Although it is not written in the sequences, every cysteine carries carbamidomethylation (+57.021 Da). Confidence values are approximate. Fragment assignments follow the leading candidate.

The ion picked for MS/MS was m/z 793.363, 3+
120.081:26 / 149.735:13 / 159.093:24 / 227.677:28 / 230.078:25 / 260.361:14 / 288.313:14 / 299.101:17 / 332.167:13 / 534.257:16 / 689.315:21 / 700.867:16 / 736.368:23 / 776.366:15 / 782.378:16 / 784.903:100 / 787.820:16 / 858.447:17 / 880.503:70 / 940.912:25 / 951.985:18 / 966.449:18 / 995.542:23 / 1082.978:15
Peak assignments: 880.503 -> y8 | 995.542 -> y9 | 700.867 -> y12(2+) | 736.368 -> y13(2+) | 784.903 -> y14(2+) | 858.447 -> y15(2+) | 230.078 -> b2 | 299.101 -> b3-H2O | 689.315 -> int PAYELD | 120.081 -> imm. F
Call: DNSCEGFPAYELDPSHLLASR
How sure: 0.90
Modifications: only the fixed ones
Chemical formula: C102H152N28O36S
Calculated monoisotopic mass: 2377.0645 Da
Explained intensity: 58%
Bonds covered: 7 of 20
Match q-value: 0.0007

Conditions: Source organism: Homo sapiens. Sample conditions: material: colon biopsy tissue; clinical group: severe ulcerative colitis; treatment: none (no infliximab history). Proteolysis: trypsin. Spectra were acquired by HCD fragmentation; the instrument was Orbitrap Exploris 480.